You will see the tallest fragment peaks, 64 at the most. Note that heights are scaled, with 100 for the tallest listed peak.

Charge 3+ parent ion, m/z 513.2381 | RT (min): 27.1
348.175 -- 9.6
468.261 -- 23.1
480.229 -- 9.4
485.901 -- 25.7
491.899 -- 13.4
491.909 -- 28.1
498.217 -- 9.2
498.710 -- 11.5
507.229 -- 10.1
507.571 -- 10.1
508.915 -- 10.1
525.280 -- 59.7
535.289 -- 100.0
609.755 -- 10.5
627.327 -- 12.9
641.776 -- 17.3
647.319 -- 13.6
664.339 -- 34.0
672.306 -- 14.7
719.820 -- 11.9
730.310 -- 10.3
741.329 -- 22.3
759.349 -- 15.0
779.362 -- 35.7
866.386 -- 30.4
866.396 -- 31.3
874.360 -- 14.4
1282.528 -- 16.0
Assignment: VRPN(deam)GM(ox)SDEPQYK (95%)
Molecular formula: C64H100N18O24S
Monoisotopic mass: 1536.6879 Da
Precursor error: +3.0 ppm
Matched intensity: 76%
Bonds covered: 8 of 12
Measured neutral mass: 1536.692 Da
Order taken from the database: P3-N4, P10-K13
Peak annotations: 535.289 [y4] | 664.339 [y5] | 779.362 [y6] | 866.386 [y7] | 1282.528 [y11] | 641.776 [y11++] | 719.820 [y12++] | 468.261 [b4] | 525.280 [b5] | 672.306 [b6] | 759.349 [b7] | 874.360 [b8] | 498.217 [y8-H2O++] | 498.710 [y8-NH3++] | 741.329 [b7-H2O] | 491.909 [precursor-CH4SO+++] | 507.229 [precursor-H2O+++] | 507.571 [precursor-NH3+++]

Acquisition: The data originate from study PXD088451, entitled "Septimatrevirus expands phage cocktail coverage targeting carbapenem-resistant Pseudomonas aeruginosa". Proteolysis was carried out with trypsin. The mass spectrometer was timsTOF HT.